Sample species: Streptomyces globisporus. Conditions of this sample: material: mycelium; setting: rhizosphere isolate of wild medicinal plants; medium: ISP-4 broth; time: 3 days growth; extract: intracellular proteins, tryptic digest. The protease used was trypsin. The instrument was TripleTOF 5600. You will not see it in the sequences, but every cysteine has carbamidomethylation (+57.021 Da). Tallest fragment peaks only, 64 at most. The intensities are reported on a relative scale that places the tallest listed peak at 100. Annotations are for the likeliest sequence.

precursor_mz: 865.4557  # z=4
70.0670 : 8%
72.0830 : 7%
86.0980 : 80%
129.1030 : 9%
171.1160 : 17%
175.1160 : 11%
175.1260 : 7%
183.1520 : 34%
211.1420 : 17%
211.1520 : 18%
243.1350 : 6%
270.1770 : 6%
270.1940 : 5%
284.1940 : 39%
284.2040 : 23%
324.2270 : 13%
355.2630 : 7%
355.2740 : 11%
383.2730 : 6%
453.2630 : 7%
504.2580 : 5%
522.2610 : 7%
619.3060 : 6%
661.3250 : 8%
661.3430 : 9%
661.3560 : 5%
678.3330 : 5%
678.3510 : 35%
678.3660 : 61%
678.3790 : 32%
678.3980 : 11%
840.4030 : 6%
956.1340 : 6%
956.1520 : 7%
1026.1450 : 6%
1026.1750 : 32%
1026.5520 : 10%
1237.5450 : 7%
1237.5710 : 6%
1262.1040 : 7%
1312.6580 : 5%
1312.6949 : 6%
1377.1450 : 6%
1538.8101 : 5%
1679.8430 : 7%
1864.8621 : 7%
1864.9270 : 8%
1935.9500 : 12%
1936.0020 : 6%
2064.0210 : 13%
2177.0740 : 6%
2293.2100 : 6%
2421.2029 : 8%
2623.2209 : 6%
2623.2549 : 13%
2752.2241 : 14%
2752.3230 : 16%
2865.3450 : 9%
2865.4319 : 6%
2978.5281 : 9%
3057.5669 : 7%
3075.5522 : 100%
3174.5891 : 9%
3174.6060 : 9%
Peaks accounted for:
175.1160 y_1
678.3660 y_5
1237.5710 y_10
619.3060 y_10++
1679.8430 y_14
840.4030 y_14++
1262.1040 y_22++
1312.6580 y_23++
1377.1450 y_24++
956.1340 y_25+++
1026.1750 y_27+++
171.1160 b_2
284.1940 b_3
661.3430 y_5-NH3
270.1770 internal GIV
324.2270 internal PLL
453.2630 internal PLLE
70.0670 immonium P
72.0830 immonium V
86.0980 immonium L/I
What it could be:
#1 IGIVPLLETTDELKAADTILDEMLADPSYRR (fairly high)
Mods: none
Molecular formula: C152H252N38O51S
Calculated monoisotopic mass: 3457.8014 Da
Mass error: -2.2 ppm
Explained intensity: 38%
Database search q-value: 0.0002
Source protein: Phosphoenolpyruvate carboxylase (ppc, A0ABN8VBQ7)
Measured neutral mass: 3457.794 Da
Order not fixed by the main ion series: I1-G2, P5-L6, T10-D17, T18-D21, E22-D26, P27-R30